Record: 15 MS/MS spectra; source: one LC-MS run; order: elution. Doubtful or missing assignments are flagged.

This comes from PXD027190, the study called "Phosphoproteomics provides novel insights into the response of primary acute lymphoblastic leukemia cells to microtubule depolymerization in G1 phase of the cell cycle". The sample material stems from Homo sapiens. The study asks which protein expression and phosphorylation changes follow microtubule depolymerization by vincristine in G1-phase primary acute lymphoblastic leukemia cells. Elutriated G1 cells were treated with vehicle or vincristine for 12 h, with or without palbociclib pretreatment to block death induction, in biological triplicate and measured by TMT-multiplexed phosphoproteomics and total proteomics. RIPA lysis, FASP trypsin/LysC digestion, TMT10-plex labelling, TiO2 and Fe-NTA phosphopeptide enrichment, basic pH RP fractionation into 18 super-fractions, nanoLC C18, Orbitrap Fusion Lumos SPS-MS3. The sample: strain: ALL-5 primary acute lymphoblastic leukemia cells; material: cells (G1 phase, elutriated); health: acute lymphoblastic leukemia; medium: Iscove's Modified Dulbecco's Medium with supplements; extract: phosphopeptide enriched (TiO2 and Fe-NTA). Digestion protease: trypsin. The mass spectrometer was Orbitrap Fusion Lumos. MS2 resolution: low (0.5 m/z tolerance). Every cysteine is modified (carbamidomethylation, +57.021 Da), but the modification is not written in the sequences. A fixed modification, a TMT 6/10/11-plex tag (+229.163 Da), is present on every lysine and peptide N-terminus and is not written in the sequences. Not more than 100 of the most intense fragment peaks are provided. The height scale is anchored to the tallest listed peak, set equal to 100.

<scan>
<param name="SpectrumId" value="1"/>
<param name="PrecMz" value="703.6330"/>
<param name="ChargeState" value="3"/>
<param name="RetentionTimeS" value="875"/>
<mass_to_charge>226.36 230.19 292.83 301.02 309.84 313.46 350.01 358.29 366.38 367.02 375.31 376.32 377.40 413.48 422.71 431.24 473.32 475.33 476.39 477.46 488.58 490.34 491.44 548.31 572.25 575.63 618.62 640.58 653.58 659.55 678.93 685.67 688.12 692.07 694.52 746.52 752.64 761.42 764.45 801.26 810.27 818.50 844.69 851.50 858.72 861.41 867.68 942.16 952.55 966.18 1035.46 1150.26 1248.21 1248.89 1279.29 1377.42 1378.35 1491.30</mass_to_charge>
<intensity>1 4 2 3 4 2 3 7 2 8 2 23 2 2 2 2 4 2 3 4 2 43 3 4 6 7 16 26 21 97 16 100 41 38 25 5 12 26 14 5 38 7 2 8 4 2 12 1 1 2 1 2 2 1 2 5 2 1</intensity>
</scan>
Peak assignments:
ion	m/z
y3++	309.84
y1-H2O+	358.29
y4++	367.02
y1+	376.32
y1+ 13C	377.40
y5++	431.24
y2-NH3+	473.32
y2+	490.34
y2+ 13C	491.44
b3+	548.31
y7++	572.25
y3+	618.62
b10-H3PO4++	640.58
b12-H3PO4++	761.42
b5+	764.45
b12-H2O++	801.26
b12++	810.27
b13-H3PO4++	818.50
b6+	851.50
b13++	867.68
b8-H3PO4+	1035.46
b10+	1377.42
b10+ 13C	1378.35
Call: CASSESDS[Phospho]DENQNK
Match probability: 90%
Calculated monoisotopic mass: 2107.8771 Da
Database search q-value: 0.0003

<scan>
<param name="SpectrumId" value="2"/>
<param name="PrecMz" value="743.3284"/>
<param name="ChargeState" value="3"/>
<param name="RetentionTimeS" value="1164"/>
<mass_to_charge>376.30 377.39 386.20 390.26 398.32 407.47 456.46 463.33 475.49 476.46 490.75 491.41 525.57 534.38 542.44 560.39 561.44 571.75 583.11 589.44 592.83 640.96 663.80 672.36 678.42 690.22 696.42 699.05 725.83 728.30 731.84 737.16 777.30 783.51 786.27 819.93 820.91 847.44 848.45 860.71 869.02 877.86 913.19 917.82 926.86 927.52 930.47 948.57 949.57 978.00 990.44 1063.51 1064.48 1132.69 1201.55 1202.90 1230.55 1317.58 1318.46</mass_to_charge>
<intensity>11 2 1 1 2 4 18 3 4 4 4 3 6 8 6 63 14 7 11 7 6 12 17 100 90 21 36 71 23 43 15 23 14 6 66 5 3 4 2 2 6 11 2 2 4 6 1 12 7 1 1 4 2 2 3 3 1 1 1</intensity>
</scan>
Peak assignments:
ion	m/z
y1+	376.30
y1+ 13C	377.39
b1+	390.26
b5-H3PO4++	407.47
b5++	456.46
a2+	463.33
y2+	475.49
b6-H3PO4++	490.75
b2+	491.41
b7-H3PO4++	534.38
b3-H3PO4+	560.39
b3-H3PO4+ 13C	561.44
b7++	583.11
y3+	589.44
b8++	640.96
y11-H2O++ or y11-NH3++	777.30
y11++	786.27
y5+	847.44
y5+ 13C	848.45
b13++	926.86
y6+	948.57
y6+ 13C	949.57
y7+	1063.51
y7+ 13C	1064.48
y8-H2O+	1132.69
y9+	1317.58
Call: CTS[Phospho]PRS[Phospho]SDTEENVK
Match probability: 70%
Close rivals: CTS[Phospho]PRSS[Phospho]DTEENVK - 25%
Localization is not certain.

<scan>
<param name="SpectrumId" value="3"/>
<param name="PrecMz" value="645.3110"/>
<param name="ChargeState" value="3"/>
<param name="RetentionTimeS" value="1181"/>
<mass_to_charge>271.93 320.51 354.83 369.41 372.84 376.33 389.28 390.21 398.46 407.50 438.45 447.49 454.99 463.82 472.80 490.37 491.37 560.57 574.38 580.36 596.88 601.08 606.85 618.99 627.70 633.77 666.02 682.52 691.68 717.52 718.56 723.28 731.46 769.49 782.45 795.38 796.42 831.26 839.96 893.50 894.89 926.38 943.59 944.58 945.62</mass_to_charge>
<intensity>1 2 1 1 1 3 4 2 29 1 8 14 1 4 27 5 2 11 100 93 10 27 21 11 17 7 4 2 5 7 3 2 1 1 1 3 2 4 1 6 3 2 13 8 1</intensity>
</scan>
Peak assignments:
ion	m/z
y1+	376.33
b6-H3PO4++	447.49
y2+	490.37
y2+ 13C	491.37
b8-H3PO4++	560.57
b8-NH3++	601.08
b9++	666.02
y10-H3PO4++	682.52
y4+	717.52
y4+ 13C	718.56
b6-H3PO4+	893.50
y6+	943.59
y6+ 13C	944.58
Call: SRS[Phospho]PSS[Phospho]PELNNK
Match probability: 65%
Close rivals: S[Phospho]RSPSS[Phospho]PELNNK - 15%; SRS[Phospho]PS[Phospho]SPELNNK - 10%
Localization is not certain.

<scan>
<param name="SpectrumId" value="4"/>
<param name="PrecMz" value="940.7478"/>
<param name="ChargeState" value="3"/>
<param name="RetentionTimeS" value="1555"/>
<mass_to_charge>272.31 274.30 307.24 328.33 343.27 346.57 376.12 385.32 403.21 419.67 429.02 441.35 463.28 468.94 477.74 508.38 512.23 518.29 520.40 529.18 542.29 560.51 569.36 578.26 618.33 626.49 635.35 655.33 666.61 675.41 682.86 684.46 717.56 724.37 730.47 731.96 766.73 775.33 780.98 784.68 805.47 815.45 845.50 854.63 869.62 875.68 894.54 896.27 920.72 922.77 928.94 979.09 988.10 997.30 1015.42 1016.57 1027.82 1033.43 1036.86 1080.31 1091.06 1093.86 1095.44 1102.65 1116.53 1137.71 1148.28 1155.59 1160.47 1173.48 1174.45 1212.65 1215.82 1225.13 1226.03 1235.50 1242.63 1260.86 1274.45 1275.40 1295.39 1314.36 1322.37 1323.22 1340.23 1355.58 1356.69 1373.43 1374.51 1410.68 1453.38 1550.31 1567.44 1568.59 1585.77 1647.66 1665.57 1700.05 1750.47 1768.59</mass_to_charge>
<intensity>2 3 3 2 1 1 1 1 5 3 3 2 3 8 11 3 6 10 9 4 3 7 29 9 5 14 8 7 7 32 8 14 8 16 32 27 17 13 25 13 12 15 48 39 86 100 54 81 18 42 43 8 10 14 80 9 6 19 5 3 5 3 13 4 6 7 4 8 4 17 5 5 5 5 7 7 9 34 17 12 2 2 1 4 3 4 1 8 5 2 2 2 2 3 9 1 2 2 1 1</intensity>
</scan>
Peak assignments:
ion	m/z
y2+	274.30
y3+	403.21
b6-H3PO4++	429.02
b6++	477.74
y9++	508.38
b7-H3PO4++	512.23
y4+	518.29
b3-H3PO4+	542.29
b8-H3PO4++	569.36
y11-H2O++	578.26
b4-H3PO4+	655.33
b10-H3PO4++	675.41
b10++	724.37
y6+	730.47
b11-H3PO4++	731.96
b12-H3PO4++	775.33
b11++	780.98
y15-H2O++	784.68
b12-H2O++	815.45
b14-H3PO4++	854.63
b14-H2O++	894.54
b17-H3PO4++	997.30
y9+	1015.42
y9+ 13C	1016.57
y20++	1091.06
y10+	1116.53
b8-H3PO4+	1137.71
y11-H2O+	1155.59
b20-H3PO4++	1160.47
y11+	1173.48
y11+ 13C	1174.45
y22++	1212.65
b21-H3PO4++	1225.13
b8+	1235.50
y12-H2O+	1242.63
y12+	1260.86
b21++ or b22-H3PO4++	1274.45
y15+	1585.77
b12+	1647.66
Call: S[Phospho]RSLSNS[Phospho]NPDISGTPTSPDDEVR
Match probability: 35%
Close rivals: SRS[Phospho]LSNS[Phospho]NPDISGTPTSPDDEVR - 25%; SRSLS[Phospho]NS[Phospho]NPDISGTPTSPDDEVR - 15%; S[Phospho]RSLS[Phospho]NSNPDISGTPTSPDDEVR - 10%
Localization is not certain.

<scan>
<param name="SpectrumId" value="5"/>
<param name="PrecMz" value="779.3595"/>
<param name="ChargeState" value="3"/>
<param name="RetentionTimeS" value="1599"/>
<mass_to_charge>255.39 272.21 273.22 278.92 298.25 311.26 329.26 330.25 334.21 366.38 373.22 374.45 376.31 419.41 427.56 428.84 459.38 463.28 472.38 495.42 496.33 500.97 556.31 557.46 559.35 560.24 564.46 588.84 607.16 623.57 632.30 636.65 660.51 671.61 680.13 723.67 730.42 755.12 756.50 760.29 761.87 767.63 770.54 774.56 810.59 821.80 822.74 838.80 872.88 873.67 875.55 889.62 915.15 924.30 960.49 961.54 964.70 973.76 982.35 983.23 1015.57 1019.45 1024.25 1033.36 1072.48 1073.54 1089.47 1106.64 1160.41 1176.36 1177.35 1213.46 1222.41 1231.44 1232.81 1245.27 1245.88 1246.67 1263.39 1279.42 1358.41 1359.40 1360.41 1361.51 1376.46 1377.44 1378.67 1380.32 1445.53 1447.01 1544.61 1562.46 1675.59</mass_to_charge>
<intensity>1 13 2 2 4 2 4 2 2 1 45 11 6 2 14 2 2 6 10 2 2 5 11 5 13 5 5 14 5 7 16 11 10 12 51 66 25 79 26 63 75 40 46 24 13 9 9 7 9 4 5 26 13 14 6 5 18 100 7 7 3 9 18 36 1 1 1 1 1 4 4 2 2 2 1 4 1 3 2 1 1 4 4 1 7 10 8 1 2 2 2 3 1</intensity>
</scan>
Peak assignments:
ion	m/z
y2+	272.21
y3+	373.22
y4+	472.38
y5+	559.35
y5+ 13C	560.24
b8++	588.84
b9++	632.30
y6+	660.51
b10-H2O++	680.13
b11-H2O++	723.67
y8-H2O+	756.50
y8+	774.56
b13++	810.59
b14++	838.80
b15++	889.62
y10+	960.49
b17-H2O++	973.76
b17++	982.35
a7+	1019.45
b18-H2O++	1024.25
b18++	1033.36
b8+	1176.36
b8+ 13C	1177.35
b9+	1263.39
b10+	1376.46
Call: TSS[Phospho]TCSNESLSVGGTSVTPR
Match probability: 25%
Close rivals: TSSTCS[Phospho]NESLSVGGTSVTPR - 25%; TS[Phospho]STCSNESLSVGGTSVTPR - 25%; TSST[Phospho]CSNESLSVGGTSVTPR - 10%
Localization is not certain.

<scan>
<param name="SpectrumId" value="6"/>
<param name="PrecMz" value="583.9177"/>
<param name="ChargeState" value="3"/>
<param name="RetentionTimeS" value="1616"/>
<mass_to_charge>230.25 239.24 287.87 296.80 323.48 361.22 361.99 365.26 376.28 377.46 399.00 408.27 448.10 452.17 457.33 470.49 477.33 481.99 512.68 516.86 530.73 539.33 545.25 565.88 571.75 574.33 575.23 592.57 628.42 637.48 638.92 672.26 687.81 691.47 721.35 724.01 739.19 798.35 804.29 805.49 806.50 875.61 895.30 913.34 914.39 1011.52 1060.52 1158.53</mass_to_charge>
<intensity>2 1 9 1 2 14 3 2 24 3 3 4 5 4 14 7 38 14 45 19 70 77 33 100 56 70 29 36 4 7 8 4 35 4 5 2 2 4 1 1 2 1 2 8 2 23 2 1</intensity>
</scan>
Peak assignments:
ion	m/z
b4-H3PO4++ or y3-H2O++	287.87
y1+	376.28
y1+ 13C	377.46
b7-H3PO4++	457.33
y2+	477.33
b8-H3PO4++ or y7-H2O++	530.73
y3+	592.57
b9++	637.48
b10-H3PO4++	638.92
b4+	672.26
b10++	687.81
y4-H2O+	721.35
b6-H3PO4+	798.35
b7-H3PO4+	913.34
b7-H3PO4+ 13C	914.39
b7+	1011.52
b8-H3PO4+	1060.52
b8+	1158.53
Call: S[Phospho]STSGS[Phospho]DFDTK
Match probability: 60%
Close rivals: SS[Phospho]TSGS[Phospho]DFDTK - 25%
Localization is not certain.

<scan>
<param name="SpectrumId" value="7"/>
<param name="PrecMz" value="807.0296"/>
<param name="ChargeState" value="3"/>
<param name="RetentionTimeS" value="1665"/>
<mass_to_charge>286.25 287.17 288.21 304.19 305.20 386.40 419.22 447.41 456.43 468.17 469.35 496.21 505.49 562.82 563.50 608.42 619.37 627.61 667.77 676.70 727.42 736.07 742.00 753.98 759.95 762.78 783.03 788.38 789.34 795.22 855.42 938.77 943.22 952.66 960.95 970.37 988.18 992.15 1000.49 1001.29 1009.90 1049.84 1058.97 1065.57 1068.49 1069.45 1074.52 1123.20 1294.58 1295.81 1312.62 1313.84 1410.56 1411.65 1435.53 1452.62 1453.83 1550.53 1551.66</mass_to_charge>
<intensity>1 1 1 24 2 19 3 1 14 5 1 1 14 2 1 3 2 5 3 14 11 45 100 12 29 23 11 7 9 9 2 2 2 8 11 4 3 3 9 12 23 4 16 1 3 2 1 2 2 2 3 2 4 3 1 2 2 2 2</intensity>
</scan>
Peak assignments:
ion	m/z
y2+	304.19
y6++	386.40
y3+	419.22
y8-H3PO4++	456.43
y8++	505.49
y11-H3PO4++	627.61
y11++	676.70
y7+	952.66
b16-H2O++	992.15
b16++	1001.29
b8+	1068.49
b8+ 13C	1069.45
b18++	1123.20
b10+	1295.81
b11-H3PO4+	1312.62
b11+	1410.56
b11+ 13C	1411.65
Call: GPTS[Phospho]TSIDNIDGT[Phospho]PVRDER
Match probability: 50%
Close rivals: GPTSTS[Phospho]IDNIDGT[Phospho]PVRDER - 20%; GPT[Phospho]STSIDNIDGT[Phospho]PVRDER - 20%; GPTST[Phospho]SIDNIDGT[Phospho]PVRDER - 10%
Localization is not certain.

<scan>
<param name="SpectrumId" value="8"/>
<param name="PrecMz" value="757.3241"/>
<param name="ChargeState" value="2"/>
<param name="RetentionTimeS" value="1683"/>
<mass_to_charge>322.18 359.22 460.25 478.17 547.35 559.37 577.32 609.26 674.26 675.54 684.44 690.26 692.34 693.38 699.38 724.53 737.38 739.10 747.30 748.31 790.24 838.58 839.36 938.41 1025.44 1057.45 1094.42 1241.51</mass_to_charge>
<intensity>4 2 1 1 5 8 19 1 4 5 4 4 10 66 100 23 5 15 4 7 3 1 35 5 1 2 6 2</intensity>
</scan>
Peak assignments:
ion	m/z
y2+	322.18
b1+	359.22
y4-H3PO4+	478.17
y5-H3PO4+	577.32
b3+	609.26
y6-H3PO4+	692.34
b4+	724.53
precursor-H2O++	748.31
y6+	790.24
b5+	839.36
b6+	938.41
b7+	1025.44
y9-H3PO4+	1057.45
b8-H3PO4+	1094.42
b9-H3PO4+	1241.51
Call: ESYDDVSS[Phospho]FR
Match probability: 95%
Calculated monoisotopic mass: 1512.6337 Da
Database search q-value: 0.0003

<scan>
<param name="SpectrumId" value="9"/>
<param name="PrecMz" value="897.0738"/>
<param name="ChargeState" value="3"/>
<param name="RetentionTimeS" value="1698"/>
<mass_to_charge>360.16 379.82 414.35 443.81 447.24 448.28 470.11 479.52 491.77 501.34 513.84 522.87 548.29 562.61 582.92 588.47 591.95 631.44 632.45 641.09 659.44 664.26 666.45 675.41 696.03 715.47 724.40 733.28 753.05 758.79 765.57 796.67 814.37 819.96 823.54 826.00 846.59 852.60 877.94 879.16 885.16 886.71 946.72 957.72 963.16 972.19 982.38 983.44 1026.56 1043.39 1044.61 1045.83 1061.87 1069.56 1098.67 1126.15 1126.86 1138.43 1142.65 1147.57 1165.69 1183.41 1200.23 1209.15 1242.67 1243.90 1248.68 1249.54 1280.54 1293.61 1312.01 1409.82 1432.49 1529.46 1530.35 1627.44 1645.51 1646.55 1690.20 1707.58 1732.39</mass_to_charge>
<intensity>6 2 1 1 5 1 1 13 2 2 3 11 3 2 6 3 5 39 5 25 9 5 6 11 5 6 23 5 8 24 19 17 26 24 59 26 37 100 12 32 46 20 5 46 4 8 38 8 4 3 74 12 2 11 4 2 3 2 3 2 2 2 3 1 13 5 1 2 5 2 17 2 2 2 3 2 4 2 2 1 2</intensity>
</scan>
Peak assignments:
ion	m/z
y3+	360.16
y4+	447.24
y4+ 13C	448.28
b8++	479.52
y9++	491.77
b9++	522.87
b4+	588.47
y13-H3PO4++	591.95
y6+	631.44
y6+ 13C	632.45
y13++	641.09
b5+	659.44
y14-H3PO4++	675.41
y14-H2O++	715.47
y14++	724.40
b6+	758.79
y16-H2O++	814.37
y16++	823.54
y8+	885.16
b7+	886.71
b18++	946.72
b8+	957.72
y9+	982.38
y9+ 13C	983.44
b9+	1044.61
y10+	1069.56
y23++	1138.43
y12+	1183.41
b11+	1242.67
y13+	1280.54
b12-H3PO4+	1312.01
b12+	1409.82
Call: ALSSAVQASPTS[Phospho]PGGSPSS[Phospho]PSSGQR
Match probability: 85%
Close rivals: ALSSAVQASPTS[Phospho]PGGSPS[Phospho]SPSSGQR - 10%
Localization is not certain.
Calculated monoisotopic mass: 2688.1996 Da

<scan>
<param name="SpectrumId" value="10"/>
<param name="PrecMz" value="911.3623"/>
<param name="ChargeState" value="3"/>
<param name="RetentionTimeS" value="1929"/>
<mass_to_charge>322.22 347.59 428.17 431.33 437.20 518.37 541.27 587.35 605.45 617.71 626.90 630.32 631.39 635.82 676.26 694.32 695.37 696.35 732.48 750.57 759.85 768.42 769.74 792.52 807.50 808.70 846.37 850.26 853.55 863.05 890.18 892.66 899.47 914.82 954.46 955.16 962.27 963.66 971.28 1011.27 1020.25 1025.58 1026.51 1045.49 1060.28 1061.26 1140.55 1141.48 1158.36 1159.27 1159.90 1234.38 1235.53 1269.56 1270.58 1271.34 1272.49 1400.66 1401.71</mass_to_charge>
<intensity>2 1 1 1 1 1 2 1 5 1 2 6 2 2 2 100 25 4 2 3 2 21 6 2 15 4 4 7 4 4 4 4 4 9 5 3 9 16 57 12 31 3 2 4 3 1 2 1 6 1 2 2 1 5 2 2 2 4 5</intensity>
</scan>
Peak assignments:
ion	m/z
y2+	322.22
b2+	431.33
y3+	437.20
b4+	605.45
y5+	694.32
y5+ 13C	695.37
y12++	732.48
b5+	768.42
y6+	807.50
y6+ 13C	808.70
a6+	853.55
b16-H3PO4++	914.82
b16-H2O++	954.46
b16++	963.66
b17-H3PO4++	971.28
b17-H2O++	1011.27
b17++	1020.25
b8+	1025.58
b8+ 13C	1026.51
b9+	1140.55
b9+ 13C	1141.48
b10+	1269.56
b10+ 13C	1270.58
b11+	1400.66
b11+ 13C	1401.71
Call: SNSSYLGSDEMGS[Phospho]GDELPCDM[Oxidation]R
Match probability: 99%
Calculated monoisotopic mass: 2731.0652 Da
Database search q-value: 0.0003

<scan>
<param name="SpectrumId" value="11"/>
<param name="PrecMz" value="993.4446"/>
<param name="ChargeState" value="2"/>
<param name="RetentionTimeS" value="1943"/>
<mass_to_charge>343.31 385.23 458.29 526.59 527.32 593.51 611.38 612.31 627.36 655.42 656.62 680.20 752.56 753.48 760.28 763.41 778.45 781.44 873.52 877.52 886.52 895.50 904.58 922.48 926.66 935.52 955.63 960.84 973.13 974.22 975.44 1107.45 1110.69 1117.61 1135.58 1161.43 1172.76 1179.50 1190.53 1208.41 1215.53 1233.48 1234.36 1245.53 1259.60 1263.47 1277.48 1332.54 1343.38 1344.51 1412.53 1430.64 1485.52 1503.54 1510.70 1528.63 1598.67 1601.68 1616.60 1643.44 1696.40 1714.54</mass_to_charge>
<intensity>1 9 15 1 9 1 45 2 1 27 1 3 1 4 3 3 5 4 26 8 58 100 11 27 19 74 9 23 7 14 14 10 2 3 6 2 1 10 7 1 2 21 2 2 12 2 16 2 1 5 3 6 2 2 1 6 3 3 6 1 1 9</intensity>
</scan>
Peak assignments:
ion	m/z
y3+	385.23
b2+	458.29
b3-H3PO4+	527.32
y5+	611.38
y5+ 13C	612.31
b4-H3PO4+	655.42
b4-H3PO4+ 13C	656.62
y6-H3PO4+	680.20
b4+	753.48
y6-H2O+	760.28
y6+	778.45
y7-H3PO4+	781.44
b7+	1107.45
y10-H3PO4+	1135.58
b8-H2O+	1190.53
y10-H2O+	1215.53
y10+	1233.48
y10+ 13C	1234.36
b9-H3PO4+	1277.48
y11-NH3+	1344.51
y12-H3PO4+	1430.64
b11-H3PO4+	1503.54
y12+	1528.63
b11+	1601.68
b12-H3PO4+	1616.60
b12+	1714.54
Call: LDS[Phospho]QPQETS[Phospho]PELPR
Match probability: 99%
Calculated monoisotopic mass: 1984.8747 Da
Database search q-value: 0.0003

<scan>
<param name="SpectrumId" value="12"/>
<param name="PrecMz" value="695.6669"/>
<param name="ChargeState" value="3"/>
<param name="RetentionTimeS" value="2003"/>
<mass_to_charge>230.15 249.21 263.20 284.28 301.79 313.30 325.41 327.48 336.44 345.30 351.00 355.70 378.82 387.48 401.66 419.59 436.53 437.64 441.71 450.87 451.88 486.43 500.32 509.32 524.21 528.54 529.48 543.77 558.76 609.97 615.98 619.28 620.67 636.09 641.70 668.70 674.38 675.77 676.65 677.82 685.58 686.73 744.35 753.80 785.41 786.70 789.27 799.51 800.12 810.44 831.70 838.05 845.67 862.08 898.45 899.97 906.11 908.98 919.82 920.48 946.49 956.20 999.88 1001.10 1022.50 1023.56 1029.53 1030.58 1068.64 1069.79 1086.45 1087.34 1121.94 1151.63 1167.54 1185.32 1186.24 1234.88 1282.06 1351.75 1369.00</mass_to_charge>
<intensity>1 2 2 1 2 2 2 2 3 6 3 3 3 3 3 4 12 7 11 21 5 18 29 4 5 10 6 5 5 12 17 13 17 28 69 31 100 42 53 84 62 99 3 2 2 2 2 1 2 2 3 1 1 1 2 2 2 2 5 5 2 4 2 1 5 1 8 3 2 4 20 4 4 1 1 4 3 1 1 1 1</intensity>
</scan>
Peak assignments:
ion	m/z
b3-H3PO4++	301.79
b4-H3PO4++	345.30
b5-H3PO4++	401.66
b5-H2O++	441.71
b5++	450.87
b6++	500.32
b8-H3PO4++ or b7++	528.54
y9++	543.77
y4+	615.98
b9-NH3++ or b9-H2O++	619.28
b11-H3PO4++	686.73
y8+	1029.53
y8+ 13C	1030.58
y9+	1086.45
y9+ 13C	1087.34
Call: RM[Oxidation]S[Phospho]SLVGPTQSFFM[Oxidation]R
Match probability: 75%
Close rivals: RM[Oxidation]SS[Phospho]LVGPTQSFFM[Oxidation]R - 25%
Localization is not certain.

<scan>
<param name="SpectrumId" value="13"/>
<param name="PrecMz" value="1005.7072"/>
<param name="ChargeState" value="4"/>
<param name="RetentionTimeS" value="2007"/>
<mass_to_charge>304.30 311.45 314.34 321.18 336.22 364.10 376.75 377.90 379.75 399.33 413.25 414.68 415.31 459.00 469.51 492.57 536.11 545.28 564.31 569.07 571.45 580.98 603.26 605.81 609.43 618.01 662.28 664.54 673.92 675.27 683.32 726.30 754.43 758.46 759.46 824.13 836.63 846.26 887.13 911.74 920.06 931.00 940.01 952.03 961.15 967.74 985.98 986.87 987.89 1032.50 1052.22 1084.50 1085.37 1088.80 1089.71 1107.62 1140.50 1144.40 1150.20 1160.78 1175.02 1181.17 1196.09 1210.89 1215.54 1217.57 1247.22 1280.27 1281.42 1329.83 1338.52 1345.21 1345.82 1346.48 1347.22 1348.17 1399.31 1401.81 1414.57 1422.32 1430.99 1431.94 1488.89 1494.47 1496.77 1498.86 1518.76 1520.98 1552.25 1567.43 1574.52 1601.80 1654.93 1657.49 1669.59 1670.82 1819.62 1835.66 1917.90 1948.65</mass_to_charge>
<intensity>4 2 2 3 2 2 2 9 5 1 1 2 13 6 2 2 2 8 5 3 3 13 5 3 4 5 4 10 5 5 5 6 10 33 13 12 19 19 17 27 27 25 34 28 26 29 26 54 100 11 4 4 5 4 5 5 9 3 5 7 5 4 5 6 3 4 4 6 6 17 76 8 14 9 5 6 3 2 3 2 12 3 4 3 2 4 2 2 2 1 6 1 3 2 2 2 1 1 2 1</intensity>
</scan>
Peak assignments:
ion	m/z
y2+	304.30
b6++	377.90
y6++	379.75
b2+	415.31
b9++	545.28
y4+	564.31
b10++	580.98
b5+	683.32
b6+	754.43
y6+	758.46
y6+ 13C	759.46
b16++	836.63
y17++	920.06
y19-H3PO4++	987.89
b8+	1032.50
y20-H2O++	1084.50
y9+	1140.50
y21++	1175.02
b11+	1217.57
y25++	1338.52
b12+	1345.82
b26++	1348.17
y27++	1430.99
b29-H2O++	1488.89
Call: GQPGNAYDGAGQPSAAYLSM[Oxidation]SQGAVANANST[Phospho]PPPYER
Match probability: 65%
Close rivals: GQPGNAYDGAGQPSAAYLSM[Oxidation]SQGAVANANS[Phospho]TPPPYER - 30%
Localization is not certain.

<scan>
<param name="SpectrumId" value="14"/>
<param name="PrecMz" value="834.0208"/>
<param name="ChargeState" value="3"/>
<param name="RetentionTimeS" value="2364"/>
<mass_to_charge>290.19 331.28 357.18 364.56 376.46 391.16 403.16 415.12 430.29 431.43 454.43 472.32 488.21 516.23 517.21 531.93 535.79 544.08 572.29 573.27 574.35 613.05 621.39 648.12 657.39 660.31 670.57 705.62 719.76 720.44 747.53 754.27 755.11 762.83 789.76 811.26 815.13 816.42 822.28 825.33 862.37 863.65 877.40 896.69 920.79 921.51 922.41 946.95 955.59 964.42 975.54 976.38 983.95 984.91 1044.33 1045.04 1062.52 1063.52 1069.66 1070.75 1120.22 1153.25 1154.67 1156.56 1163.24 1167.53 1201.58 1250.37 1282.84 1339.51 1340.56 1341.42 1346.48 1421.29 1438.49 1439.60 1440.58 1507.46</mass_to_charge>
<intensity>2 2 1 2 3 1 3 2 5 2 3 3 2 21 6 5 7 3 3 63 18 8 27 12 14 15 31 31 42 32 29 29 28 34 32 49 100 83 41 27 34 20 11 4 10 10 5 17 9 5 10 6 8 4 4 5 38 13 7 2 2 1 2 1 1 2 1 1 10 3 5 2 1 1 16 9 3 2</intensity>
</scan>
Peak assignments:
ion	m/z
y2+	290.19
b2+	430.29
y9++	488.21
y4+	516.23
y4+ 13C	517.21
y10++	531.93
y11-H2O++	572.29
y5+	573.27
y5+ 13C	574.35
b9-H3PO4++	621.39
y6+	660.31
b9++ or b10-H3PO4++	670.57
b10++	719.76
y7+	747.53
b11-H2O++	754.27
a5+	825.33
y8+	862.37
b13++	877.40
b14++	920.79
b15-H2O++	955.59
b15++	964.42
y9+	975.54
y9+ 13C	976.38
b16-H2O++	983.95
y10+	1062.52
y10+ 13C	1063.52
b9+	1339.51
b10-H3PO4+	1340.56
b10-H3PO4+ 13C	1341.42
b10+	1438.49
b10+ 13C	1439.60
Call: TVS[Phospho]QQS[Phospho]FDGVSLDSSGPEDR
Match probability: 95%
Calculated monoisotopic mass: 2499.0407 Da

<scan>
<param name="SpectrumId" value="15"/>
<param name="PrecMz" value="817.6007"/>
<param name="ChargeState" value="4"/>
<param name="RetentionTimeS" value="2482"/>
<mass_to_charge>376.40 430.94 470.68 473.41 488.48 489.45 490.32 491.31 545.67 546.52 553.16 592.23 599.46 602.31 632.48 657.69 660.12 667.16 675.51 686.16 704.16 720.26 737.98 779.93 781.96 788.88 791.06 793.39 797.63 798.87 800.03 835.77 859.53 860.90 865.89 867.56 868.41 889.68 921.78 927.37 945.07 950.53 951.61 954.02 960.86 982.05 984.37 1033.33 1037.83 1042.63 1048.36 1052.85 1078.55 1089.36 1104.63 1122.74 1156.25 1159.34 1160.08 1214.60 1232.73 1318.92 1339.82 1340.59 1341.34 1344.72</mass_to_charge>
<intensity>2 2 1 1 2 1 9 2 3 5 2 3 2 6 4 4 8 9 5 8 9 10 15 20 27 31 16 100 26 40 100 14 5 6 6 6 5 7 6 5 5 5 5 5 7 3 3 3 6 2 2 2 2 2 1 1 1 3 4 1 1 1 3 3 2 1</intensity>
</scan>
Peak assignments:
ion	m/z
y1+	376.40
y2+	490.32
y2+ 13C	491.31
b3+	592.23
y8++	602.31
y9++	667.16
y4+	704.16
precursor-H3PO4++++	793.39
b12-H3PO4++	797.63
y17+++	835.77
y12++	889.68
b6+	950.53
y13++	954.02
b20-H3PO4++	1340.59
Call: NTFTAWS[Phospho]DEESDY[Phospho]EIDDRDVNK
Match probability: 45%
Close rivals: NTFTAWS[Phospho]DEES[Phospho]DYEIDDRDVNK - 40%
Localization is not certain.